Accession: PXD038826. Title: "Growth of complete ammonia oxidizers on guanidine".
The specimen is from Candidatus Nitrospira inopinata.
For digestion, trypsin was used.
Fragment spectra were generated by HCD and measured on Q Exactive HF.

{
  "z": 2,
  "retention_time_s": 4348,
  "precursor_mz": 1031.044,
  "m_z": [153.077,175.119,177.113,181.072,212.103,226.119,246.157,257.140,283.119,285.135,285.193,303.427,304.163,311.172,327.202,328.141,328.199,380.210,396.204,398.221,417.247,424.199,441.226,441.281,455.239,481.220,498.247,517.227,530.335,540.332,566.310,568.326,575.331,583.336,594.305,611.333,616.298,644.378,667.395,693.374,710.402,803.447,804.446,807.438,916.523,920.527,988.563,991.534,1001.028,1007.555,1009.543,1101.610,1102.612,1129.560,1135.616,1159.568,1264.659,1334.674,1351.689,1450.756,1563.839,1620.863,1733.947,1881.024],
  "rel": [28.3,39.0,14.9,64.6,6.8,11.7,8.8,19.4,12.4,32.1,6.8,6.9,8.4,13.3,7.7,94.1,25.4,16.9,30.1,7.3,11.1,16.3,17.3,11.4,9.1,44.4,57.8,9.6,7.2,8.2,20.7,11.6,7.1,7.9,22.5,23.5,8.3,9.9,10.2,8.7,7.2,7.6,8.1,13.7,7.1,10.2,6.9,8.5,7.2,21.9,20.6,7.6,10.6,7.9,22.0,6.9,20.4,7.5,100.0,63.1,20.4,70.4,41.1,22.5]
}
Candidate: [Carbamyl]-HFLGLVSEQSLYNLLER
Confidence: very likely
Modifications: carbamylation on the N-terminus
Matched intensity: 61%
Bond coverage: 16 of 16
Protein match: Uncharacterized oxidoreductase YrpG (yrpG, A0A0S4KXN7)
Residues: 174-190
Observed mass: 2060.073 Da
Residues the ladder does not order: none
Peak labels:
1351.689 → y11
328.141 → b2
1620.863 → y14
181.072 → b1
1450.756 → y12
498.247 → b4
1733.947 → y15
175.119 → y1
153.077 → a1
611.333 → b5
1881.024 → y16
1135.616 → y9
1007.555 → y8
1563.839 → y13
1264.659 → y10
441.226 → b3
807.438 → y6
417.247 → y3
920.527 → y7
644.378 → y5
304.163 → y2
583.336 → a5
1334.674 → y11-17
710.402 → b6
530.335 → y4